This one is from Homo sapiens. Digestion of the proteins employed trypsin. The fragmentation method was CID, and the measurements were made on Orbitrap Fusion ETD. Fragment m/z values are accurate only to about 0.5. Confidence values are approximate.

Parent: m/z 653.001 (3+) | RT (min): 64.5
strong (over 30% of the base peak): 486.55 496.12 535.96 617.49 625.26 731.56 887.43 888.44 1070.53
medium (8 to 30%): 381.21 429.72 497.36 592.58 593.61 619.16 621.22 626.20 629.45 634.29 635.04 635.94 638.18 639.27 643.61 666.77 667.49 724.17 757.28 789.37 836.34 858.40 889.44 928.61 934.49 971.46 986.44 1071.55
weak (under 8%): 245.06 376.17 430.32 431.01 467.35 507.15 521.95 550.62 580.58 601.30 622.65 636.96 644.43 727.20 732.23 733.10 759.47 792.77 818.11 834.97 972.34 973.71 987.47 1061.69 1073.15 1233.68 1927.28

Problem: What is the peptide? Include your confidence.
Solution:
- [TMT6plex]-SAGQGEVLVYVEDPAGH, 0.99

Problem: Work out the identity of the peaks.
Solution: 381.21: y4 | 429.72: b7^2+ | 486.55: b8^2+ | 496.12: y5 | 535.96: b9^2+ | 550.62: y10^2+ | 617.49: b10^2+ | 625.26: y6 | 626.20: y6 13C | 666.77: b11^2+ | 724.17: y7 | 731.56: b12^2+ | 757.28: y14^2+ | 759.47: b6 | 789.37: b13^2+ | 858.40: b7 | 887.43: y8 | 971.46: b8 | 972.34: b8 13C | 986.44: y9 | 987.47: y9 13C | 1070.53: b9 | 1071.55: b9 13C | 1233.68: b10

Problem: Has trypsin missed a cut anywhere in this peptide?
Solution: The peptide contains none.

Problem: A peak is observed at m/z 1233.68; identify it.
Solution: m/z 1233.68 is identified as b10, representing the first 10 residues (SAGQGEVLVY), charge 1+.

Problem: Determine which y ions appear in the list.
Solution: y4, y5, y6, y7, y8, y9, y10 and y14.